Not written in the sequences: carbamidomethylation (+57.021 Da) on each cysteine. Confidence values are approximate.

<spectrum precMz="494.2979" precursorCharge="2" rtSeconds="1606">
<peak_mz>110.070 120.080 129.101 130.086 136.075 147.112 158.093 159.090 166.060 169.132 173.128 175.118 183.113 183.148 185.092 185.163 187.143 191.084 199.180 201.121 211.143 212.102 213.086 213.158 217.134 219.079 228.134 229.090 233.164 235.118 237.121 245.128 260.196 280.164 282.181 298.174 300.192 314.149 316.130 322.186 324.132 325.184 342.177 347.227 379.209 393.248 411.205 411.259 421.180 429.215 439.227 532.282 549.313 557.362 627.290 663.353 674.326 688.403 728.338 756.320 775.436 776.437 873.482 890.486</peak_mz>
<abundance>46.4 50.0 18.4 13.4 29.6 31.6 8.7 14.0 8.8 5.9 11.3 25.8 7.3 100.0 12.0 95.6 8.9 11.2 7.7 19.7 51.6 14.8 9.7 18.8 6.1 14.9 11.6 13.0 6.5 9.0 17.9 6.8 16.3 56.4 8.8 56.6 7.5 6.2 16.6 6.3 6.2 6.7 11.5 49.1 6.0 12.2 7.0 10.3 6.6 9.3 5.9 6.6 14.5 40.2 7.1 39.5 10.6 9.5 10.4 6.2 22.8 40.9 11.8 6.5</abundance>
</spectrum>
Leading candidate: VISMPISIK, 0.50; or VISMPISLK, 0.50
Fragment ions for the first candidate:
147.112 → y1
260.196 → y2
347.227 → y3
557.362 → y5
688.403 → y6
775.436 → y7
213.158 → b2
300.192 → b3
129.101 → y1-H2O
130.086 → y1-NH3
282.181 → b3-H2O
185.163 → a2
280.164 → int PIS-H2O
298.174 → int PIS
316.130 → int SMP
411.259 → int PISI
429.215 → int ISMP

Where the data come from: The study's record names Rattus norvegicus and Clonorchis sinensis. Sample conditions: time: adult stage. The protease here was trypsin. The experiment used LTQ Orbitrap Elite as its mass spectrometer.